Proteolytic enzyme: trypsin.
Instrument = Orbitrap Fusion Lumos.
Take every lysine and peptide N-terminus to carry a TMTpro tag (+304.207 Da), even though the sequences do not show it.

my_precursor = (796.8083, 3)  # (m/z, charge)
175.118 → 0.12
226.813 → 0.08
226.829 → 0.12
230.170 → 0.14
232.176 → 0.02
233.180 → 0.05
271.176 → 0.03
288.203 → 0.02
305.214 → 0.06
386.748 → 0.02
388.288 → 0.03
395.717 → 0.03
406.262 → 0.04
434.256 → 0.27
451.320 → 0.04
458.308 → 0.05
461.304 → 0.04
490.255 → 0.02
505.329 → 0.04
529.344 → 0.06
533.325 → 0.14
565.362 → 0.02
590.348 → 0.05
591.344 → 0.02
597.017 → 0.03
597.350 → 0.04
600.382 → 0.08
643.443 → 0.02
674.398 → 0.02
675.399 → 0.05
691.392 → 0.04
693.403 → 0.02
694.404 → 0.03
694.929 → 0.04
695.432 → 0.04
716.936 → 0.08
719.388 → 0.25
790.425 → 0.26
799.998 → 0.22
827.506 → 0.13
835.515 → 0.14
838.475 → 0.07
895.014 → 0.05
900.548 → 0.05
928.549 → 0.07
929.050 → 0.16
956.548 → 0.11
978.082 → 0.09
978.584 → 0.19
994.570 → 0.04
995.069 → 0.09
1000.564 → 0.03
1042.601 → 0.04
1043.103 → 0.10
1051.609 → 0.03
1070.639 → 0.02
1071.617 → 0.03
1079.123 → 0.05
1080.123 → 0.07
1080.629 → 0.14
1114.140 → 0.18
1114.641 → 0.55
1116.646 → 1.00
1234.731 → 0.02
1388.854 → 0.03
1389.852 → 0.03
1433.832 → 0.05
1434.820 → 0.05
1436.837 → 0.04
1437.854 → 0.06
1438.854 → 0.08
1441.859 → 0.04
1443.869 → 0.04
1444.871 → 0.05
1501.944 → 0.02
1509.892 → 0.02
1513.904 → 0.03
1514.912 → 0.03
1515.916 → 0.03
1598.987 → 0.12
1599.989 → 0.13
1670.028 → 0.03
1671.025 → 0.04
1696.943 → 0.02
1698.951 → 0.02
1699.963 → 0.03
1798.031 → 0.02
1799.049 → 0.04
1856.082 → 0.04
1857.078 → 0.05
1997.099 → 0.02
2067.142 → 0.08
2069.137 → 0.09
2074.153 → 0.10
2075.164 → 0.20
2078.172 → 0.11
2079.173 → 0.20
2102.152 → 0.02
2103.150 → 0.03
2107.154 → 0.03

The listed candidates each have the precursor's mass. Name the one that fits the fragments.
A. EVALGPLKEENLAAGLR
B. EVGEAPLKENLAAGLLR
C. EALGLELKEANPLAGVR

Selected: B, EVGEAPLKENLAAGLLR. Count the b and y ions that match: 9 for A, 27 for B and 4 for C.

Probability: 0.99
Assigned peaks:
  175.118 y1
  271.176 y2-NH3
  288.203 y2
  305.214 intact tag
  406.262 a1
  434.256 b1
  458.308 y4
  505.329 a2
  529.344 y5
  533.325 b2
  590.348 b3
  600.382 y6
  643.443 internal PLK
  691.392 a4
  694.929 y10++
  695.432 y10++ iso1
  716.936 b8++
  719.388 b4
  790.425 b5
  799.998 y12++
  827.506 y8
  835.515 y13++
  838.475 b10++
  895.014 b11++
  928.549 y15++
  956.548 y9
  978.082 y16++
  978.584 y16++ iso1
  994.570 b14++
  995.069 b14++ iso1
  1000.564 b7
  1042.601 b15-NH3++
  1043.103 b15-NH3++ iso1
  1388.854 y10
  1389.852 y10 iso1
  1501.944 y11
  1598.987 y12
  1599.989 y12 iso1
  1670.028 y13
  1671.025 y13 iso1
  1856.082 y15
  1857.078 y15 iso1